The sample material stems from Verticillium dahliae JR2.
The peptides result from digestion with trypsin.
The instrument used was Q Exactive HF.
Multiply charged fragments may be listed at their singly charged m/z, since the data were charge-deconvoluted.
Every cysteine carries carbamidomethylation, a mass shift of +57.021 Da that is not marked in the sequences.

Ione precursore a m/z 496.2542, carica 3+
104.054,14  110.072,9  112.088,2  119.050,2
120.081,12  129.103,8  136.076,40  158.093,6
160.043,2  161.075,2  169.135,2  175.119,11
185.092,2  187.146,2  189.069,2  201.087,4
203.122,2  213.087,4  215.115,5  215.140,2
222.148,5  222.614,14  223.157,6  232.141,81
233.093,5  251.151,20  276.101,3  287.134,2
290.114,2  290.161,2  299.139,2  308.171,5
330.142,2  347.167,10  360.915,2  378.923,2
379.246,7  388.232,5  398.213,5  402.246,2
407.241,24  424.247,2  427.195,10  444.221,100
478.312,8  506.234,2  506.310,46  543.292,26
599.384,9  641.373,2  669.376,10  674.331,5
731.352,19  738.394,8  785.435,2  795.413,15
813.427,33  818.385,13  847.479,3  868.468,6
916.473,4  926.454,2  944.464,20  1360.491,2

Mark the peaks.
175.119 = y1 +R; 232.141 = y2 +G; 347.167 = y3 +D; 444.221 = y4 +P; 222.614 = y4++; 543.292 = y5 +V; 674.331 = y6 +M; 731.352 = y7 +G; 818.385 = y8 +S; 251.151 = b2 +HL; 308.171 = b3 +G; 407.241 = b4 +V; 506.310 = b5 +V; 669.376 = b6 +Y; 813.427 = b8 +SG; 944.464 = b9 +M; 158.093 = y1-NH3; 215.115 = y2-NH3; 330.142 = y3-NH3; 427.195 = y4-NH3; 290.161 = b3-H2O; 738.394 = b7-H2O; 795.413 = b8-H2O; 398.213 = b8-H2O++; 926.454 = b9-H2O; 223.157 = a2; 379.246 = a4; 478.312 = a5; 785.435 = a8; 916.473 = a9; 161.075 = int GM-CO; 185.092 = int PD-CO; 189.069 = int GM; 213.087 = int PD; 276.101 = int SGM; 104.054 = immonium M; 110.072 = immonium H; 112.088 = immonium R-NH3; 136.076 = immonium Y

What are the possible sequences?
{"HLGVVYSGMVPDGR": 0.99}

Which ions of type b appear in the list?
b2, b3, b4, b5, b6, b8 and b9.

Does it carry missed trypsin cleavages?
No missed sites.